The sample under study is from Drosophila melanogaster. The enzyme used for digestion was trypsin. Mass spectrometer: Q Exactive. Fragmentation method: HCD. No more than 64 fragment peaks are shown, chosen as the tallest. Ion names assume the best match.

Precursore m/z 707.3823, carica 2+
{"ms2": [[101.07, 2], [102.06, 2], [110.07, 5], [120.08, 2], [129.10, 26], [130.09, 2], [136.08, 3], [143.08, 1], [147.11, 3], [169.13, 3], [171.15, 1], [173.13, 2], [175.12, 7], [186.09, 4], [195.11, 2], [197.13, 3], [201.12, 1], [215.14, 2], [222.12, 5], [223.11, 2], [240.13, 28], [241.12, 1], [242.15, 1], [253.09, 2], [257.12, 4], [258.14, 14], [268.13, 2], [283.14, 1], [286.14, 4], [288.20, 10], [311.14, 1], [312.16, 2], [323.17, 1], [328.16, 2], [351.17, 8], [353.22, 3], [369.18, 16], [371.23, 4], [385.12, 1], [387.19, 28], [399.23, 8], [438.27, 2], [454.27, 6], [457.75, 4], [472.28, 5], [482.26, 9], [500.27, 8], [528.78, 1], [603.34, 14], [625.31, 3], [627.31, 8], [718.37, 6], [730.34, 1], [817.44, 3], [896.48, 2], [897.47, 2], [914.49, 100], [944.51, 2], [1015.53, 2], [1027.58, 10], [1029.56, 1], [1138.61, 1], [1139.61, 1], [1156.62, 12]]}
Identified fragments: 175.12 -> y1, 288.20 -> y2, 603.34 -> y5, 718.37 -> y6, 817.44 -> y7, 914.49 -> y8, 457.75 -> y8²⁺, 1027.58 -> y9, 1156.62 -> y10, 258.14 -> b2, 387.19 -> b3, 500.27 -> b4, 896.48 -> y8-H2O, 897.47 -> y8-NH3, 1138.61 -> y10-H2O, 240.13 -> b2-H2O, 241.12 -> b2-NH3, 369.18 -> b3-H2O, 482.26 -> b4-H2O, 102.06 -> a1, 472.28 -> a4, 169.13 -> internal-PV-CO, 197.13 -> internal-PV, 312.16 -> internal-PVD, 353.22 -> internal-KEI-H2O, 371.23 -> internal-KEI
Potential peptides:
#1 EKEIPVDSVEIR (confidence 0.99)
Formula: C61H104N16O22
Calculated mass: 1412.7511 Da
Backbone bonds with an ion: 8 of 11
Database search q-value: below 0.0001
Protein: Eukaryotic translation initiation factor 3 subunit B (eIF3b, Q0E940)
Residues: 433-444
Observed mass: 1412.750 Da
Residues the ladder does not order: E1-K2, S8-E10